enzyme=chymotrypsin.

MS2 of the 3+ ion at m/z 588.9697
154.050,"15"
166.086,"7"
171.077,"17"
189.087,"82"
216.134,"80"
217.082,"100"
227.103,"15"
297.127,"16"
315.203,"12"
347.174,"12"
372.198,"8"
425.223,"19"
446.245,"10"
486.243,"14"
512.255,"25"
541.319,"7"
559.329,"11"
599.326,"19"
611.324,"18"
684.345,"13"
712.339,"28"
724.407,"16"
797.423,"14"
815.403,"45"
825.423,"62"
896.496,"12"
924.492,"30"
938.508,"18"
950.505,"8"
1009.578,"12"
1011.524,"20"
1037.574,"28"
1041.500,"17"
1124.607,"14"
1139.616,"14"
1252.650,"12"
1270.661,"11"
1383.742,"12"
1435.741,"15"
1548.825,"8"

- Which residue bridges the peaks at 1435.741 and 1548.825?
  Difference 113.084, in line with leucine or isoleucine (L/I) (residue mass 113.084).

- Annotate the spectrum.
  y1+ = 166.09; a2+ = 189.09; int. SK = 216.13; b2+ = 217.08; int. PE = 227.10; y2+ = 297.13; int. VSK = 315.20; int. SKM = 347.17; int. SQR = 372.20; y3+ = 425.22; int. VSKM = 446.25; int. SQRN = 486.24; y4+ = 512.26; y5+ = 611.32; y6+ = 724.41; b7+ = 815.40; y8+ = 950.51; b9+ = 1041.50; y12+ = 1435.74; y13+ = 1548.83

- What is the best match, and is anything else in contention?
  {"SEISQRNPELVSKMF": 0.99}

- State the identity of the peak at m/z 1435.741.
  The signal at m/z 1435.741 is annotated y12+: the last 12 residues (SQRNPELVSKMF), charge 1+.

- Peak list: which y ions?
  y1, y2, y3, y4, y5, y6, y8, y12 and y13.

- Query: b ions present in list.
  b2, b7 and b9.